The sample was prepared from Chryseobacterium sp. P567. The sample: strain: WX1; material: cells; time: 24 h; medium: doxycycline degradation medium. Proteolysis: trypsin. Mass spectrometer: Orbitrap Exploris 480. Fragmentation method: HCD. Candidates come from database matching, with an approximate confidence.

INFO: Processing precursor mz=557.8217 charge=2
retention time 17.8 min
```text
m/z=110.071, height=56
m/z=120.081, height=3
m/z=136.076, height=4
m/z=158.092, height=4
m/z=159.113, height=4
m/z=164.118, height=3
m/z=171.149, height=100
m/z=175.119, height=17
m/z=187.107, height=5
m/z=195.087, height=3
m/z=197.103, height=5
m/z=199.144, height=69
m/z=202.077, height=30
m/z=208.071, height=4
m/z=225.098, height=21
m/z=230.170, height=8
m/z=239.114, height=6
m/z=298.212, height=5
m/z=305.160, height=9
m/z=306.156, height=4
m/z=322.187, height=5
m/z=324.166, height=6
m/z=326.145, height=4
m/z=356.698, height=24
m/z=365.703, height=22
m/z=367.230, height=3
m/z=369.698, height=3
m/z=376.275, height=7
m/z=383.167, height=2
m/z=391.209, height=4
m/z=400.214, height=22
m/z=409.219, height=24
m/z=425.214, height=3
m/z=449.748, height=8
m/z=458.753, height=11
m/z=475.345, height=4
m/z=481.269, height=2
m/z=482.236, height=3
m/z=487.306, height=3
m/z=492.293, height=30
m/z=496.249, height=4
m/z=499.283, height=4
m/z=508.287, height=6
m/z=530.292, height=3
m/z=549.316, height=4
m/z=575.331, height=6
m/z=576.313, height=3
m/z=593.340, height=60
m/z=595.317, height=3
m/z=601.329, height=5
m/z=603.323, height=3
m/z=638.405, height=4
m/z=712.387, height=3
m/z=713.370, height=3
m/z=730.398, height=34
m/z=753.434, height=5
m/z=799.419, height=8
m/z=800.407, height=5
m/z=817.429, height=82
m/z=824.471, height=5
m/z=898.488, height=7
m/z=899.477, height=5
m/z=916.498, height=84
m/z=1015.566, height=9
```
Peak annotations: 175.119 y1 +R, 322.187 y2 +F, 492.293 y4 +GI, 593.340 y5 +T, 730.398 y6 +H, 365.703 y6²⁺, 817.429 y7 +S, 409.219 y7²⁺, 916.498 y8 +V, 458.753 y8²⁺, 1015.566 y9 +V, 508.287 y9²⁺, 199.144 b2 +VV, 298.212 b3 +V, 158.092 y1-NH3, 305.160 y2-NH3, 575.331 y5-H2O, 576.313 y5-NH3, 712.387 y6-H2O, 713.370 y6-NH3, 356.698 y6-H2O²⁺, 799.419 y7-H2O, 800.407 y7-NH3, 400.214 y7-H2O²⁺, 898.488 y8-H2O, 899.477 y8-NH3, 449.748 y8-H2O²⁺, 499.283 y9-H2O²⁺, 367.230 b4-H2O, 171.149 a2, 159.113 VS-CO internal, 187.107 VS internal, 197.103 SH-CO internal, 225.098 SH internal, 239.114 HT internal, 306.156 VSH-H2O internal, 324.166 VSH internal, 326.145 SHT internal, 383.167 SHTG internal, 425.214 VSHT internal, 110.071 imm(H), 120.081 imm(F)
Match: VVVSHTGIFR (high)
PTMs: none; Molecular formula: C51H83N15O13; Theoretical neutral mass: 1113.6295 Da; Intensity explained: 87%; Cleavages seen: 8 of 9; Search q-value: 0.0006; Precursor neutral mass: 1113.629 Da